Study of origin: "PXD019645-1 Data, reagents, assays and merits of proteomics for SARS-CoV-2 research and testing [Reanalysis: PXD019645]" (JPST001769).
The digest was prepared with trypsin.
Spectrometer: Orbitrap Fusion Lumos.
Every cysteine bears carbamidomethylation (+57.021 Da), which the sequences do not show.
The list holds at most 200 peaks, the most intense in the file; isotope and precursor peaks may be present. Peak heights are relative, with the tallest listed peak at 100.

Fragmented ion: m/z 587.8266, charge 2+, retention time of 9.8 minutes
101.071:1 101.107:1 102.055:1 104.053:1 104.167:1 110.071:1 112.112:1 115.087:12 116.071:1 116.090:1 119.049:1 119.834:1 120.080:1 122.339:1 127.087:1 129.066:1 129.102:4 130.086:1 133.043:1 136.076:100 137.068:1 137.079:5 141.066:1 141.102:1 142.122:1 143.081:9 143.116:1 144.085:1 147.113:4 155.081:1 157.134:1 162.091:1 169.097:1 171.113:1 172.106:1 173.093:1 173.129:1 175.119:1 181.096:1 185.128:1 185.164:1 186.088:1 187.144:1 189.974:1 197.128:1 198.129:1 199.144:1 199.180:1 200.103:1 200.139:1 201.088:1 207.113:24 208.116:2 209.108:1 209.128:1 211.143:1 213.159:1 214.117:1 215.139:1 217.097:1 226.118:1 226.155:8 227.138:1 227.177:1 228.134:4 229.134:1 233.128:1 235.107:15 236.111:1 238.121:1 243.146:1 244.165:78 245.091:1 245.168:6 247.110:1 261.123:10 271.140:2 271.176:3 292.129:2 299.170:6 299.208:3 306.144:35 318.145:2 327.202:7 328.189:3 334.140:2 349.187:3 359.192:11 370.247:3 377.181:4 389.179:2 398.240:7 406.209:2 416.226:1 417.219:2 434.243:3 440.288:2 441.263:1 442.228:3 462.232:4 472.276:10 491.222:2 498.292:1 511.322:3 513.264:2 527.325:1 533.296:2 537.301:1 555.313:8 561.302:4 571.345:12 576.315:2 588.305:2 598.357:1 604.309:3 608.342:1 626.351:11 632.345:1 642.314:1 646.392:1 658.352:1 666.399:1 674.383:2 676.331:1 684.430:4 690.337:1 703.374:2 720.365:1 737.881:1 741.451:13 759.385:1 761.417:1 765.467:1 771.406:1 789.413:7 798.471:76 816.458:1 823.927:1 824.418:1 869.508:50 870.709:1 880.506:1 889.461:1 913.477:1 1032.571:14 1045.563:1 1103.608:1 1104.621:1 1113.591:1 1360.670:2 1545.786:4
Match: AAYAGGLVLDPK (99%)
Bond coverage: 11 of 11
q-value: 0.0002
Precursor neutral mass: 1173.639 Da
Marked peaks: 101.071 -> int. AG-CO | 101.107 -> immonium K | 115.087 -> a2 | 116.090 -> a2+i | 129.066 -> int. AG | 129.102 -> y1-H2O | 130.086 -> y1-NH3 | 136.076 -> immonium Y | 137.079 -> immonium Y+i | 143.081 -> b2 | 143.116 -> int. GL-CO | 144.085 -> b2+i | 147.113 -> y1 | 171.113 -> int. GL | 185.164 -> int. LV-CO | 186.088 -> int. AGG | 207.113 -> int. AY-CO | 208.116 -> int. AY-CO+i | 213.159 -> int. LV | 226.155 -> y2-H2O | 227.138 -> y2-NH3 | 228.134 -> int. GGL | 235.107 -> int. AY | 236.111 -> int. AY+i | 244.165 -> y2 | 245.168 -> y2+i | 292.129 -> int. YAG | 299.170 -> int. AGGL | 306.144 -> b3 | 327.202 -> int. GGLV | 328.189 -> int. VLD | 349.187 -> a4 | 359.192 -> y3 | 377.181 -> b4 | 472.276 -> y4 | 491.222 -> b6 | 571.345 -> y5 | 576.315 -> a7 | 604.309 -> b7 | 684.430 -> y6 | 703.374 -> b8 | 741.451 -> y7 | 798.471 -> y8 | 816.458 -> b9 | 869.508 -> y9 | 913.477 -> b10-H2O | 1032.571 -> y10 | 1103.608 -> y11